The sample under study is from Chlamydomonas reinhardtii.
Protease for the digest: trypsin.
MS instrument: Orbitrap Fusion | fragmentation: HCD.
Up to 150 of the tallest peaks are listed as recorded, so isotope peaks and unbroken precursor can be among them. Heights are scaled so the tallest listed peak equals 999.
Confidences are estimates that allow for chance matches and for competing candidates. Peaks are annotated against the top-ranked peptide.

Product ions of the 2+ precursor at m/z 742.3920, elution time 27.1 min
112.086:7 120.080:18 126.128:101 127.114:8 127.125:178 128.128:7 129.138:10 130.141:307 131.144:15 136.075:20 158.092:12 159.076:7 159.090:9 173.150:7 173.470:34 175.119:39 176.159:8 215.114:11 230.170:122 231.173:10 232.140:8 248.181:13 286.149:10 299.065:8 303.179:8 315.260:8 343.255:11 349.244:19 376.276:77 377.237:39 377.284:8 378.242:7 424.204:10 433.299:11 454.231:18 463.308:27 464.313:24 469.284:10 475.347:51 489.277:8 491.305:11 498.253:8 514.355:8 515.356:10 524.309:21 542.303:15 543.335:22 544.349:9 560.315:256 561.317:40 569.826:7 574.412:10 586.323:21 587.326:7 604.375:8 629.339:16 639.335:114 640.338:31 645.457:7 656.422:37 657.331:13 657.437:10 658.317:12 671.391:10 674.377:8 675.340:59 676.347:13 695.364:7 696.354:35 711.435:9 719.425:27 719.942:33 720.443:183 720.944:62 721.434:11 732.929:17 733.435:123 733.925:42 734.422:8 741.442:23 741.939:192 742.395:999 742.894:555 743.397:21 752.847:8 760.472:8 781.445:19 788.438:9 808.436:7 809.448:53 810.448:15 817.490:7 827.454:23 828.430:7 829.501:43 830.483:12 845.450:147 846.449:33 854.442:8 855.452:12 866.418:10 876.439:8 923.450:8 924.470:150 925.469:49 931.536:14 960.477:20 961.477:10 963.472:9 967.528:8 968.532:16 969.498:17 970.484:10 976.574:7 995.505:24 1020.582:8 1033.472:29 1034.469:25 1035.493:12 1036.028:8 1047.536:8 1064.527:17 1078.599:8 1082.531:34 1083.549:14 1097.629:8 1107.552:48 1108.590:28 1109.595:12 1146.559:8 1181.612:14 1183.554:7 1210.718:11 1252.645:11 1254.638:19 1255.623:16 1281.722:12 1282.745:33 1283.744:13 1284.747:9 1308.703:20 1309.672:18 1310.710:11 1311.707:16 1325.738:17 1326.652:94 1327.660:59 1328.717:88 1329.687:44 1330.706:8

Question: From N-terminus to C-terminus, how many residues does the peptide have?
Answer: 12 residues in total.

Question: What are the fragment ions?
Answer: 175.119 y(1); 232.140 y(2); 303.179 y(3); 489.277 y(5); 560.315 y(6); 675.340 y(7); 788.438 y(8); 845.450 y(9); 960.477 y(10); 1107.552 y(11); 377.237 b(1); 524.309 b(2); 639.335 b(3); 696.354 b(4); 809.448 b(5); 924.470 b(6); 995.505 b(7); 1082.531 b(8); 1181.612 b(9); 1252.645 b(10); 1309.672 b(11); 158.092 y(1)-NH3; 215.114 y(2)-NH3; 286.149 y(3)-NH3; 542.303 y(6)-H2O; 657.331 y(7)-H2O; 658.317 y(7)-NH3; 827.454 y(9)-H2O; 828.430 y(9)-NH3; 1064.527 b(8)-H2O; 349.244 a(1); 781.445 a(5); 742.395 precursor++; 159.076 int(AS); 112.086 imm R-NH3; 120.080 imm F; 230.170 whole tag; 126.128 reporter ion; 127.125 reporter ion; 128.128 reporter ion; 129.138 reporter ion; 130.141 reporter ion; 131.144 reporter ion; 231.173 whole tag isotope; 378.242 b(1) isotope; 561.317 y(6) isotope; 640.338 b(3) isotope; 676.347 y(7) isotope; 742.894 precursor++ isotope; 743.397 precursor++ 2nd isotope; 810.448 b(5) isotope; 846.449 y(9) isotope; 925.469 b(6) isotope; 961.477 y(10) isotope

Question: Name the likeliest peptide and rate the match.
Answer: [+229.1629]-FFDGLN[+0.9840]ASVAGR
ID confidence: 99%

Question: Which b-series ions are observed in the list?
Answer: b1, b2, b3, b4, b5, b6, b7, b8, b9, b10 and b11.

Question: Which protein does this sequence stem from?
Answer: Uncharacterized protein (CHLRE_18g750047v5, A0A2K3CNK7), residues 4297 to 4308 (other genes whose proteins hold it: 1).